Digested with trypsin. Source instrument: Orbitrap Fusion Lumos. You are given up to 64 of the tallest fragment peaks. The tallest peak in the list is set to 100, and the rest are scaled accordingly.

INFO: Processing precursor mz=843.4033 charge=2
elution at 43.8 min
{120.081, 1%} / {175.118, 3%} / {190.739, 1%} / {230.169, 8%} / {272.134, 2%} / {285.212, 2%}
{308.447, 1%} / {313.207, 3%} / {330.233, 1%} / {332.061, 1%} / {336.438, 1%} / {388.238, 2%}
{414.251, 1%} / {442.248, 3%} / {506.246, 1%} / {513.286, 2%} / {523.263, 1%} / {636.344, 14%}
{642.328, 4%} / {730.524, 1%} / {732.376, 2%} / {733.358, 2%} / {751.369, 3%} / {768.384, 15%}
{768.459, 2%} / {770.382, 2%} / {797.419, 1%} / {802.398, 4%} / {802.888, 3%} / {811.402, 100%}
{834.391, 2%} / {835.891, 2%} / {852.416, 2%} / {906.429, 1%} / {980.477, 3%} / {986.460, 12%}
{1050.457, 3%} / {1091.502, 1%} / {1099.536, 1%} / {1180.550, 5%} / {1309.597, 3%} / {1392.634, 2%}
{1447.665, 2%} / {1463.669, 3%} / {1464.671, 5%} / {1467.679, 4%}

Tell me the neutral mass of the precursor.
1684.792 Da; that is (m/z − 1.00728) times 2.

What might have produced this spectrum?
[TMT6plex]-M[Oxidation]EAEQTDLSFNR
Conf.: 0.99

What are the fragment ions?
imm. F (120.081), y1 (175.118), whole tag (230.169), y2-NH3 (272.134), b2-CH4SO (442.248), b2 (506.246), b3-CH4SO (513.286), y4 (523.263), y5 (636.344), b4-CH4SO (642.328), y6-H2O (733.358), y6 (751.369), b5-CH4SO (770.382), p-CH4SO++ (811.402), b5 (834.391), y7 (852.416), y8 (980.477), b7-CH4SO (986.460), b7 (1050.457), y9-H2O (1091.502), b8-CH4SO (1099.536), y10 (1180.550), y11 (1309.597)

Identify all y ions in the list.
y1, y4, y5, y6, y7, y8, y10 and y11.

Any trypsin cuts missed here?
No missed sites.

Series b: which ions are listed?
b2, b5 and b7.